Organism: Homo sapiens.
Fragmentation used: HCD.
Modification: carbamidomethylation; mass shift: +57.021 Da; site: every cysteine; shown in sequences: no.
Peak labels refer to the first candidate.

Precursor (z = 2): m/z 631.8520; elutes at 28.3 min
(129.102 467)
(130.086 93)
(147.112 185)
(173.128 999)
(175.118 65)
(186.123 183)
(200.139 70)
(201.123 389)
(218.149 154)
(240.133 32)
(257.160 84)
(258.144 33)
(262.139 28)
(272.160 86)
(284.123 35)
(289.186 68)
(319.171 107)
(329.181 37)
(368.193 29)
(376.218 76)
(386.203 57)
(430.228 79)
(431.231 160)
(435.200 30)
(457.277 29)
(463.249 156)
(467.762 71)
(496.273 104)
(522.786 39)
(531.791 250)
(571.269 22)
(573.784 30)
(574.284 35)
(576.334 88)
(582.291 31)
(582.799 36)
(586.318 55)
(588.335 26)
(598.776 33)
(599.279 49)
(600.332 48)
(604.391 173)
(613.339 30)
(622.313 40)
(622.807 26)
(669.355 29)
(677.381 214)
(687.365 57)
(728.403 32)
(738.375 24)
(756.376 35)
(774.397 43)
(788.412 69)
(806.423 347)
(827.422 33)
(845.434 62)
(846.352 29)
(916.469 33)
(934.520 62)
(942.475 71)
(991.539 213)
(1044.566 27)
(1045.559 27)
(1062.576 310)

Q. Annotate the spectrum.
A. [(173.128, "a2"), (129.102, "y1-H2O"), (201.123, "b2"), (806.423, "y8"), (1062.576, "y11"), (531.791, "y11++"), (677.381, "y7"), (991.539, "y10"), (147.112, "y1"), (186.123, "int. GK"), (463.249, "y5"), (218.149, "y2"), (496.273, "y10++"), (130.086, "y1-NH3"), (576.334, "y6"), (272.160, "b3"), (257.160, "int. AGK"), (376.218, "y4"), (467.762, "y9++"), (200.139, "y2-H2O"), (788.412, "y8-H2O"), (289.186, "y3"), (934.520, "y9"), (687.365, "b7"), (386.203, "int. AGKE"), (586.318, "b6"), (522.786, "y11-H2O++"), (329.181, "b4"), (258.144, "int. KE"), (240.133, "int. KE-H2O"), (457.277, "b5"), (669.355, "b7-H2O"), (1045.559, "b11"), (1044.566, "y11-H2O"), (588.335, "y12++")]

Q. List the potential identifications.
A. SIAGKETLSSAAK
Match probability: 99%

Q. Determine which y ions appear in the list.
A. y1, y2, y3, y4, y5, y6, y7, y8, y9, y10, y11 and y12.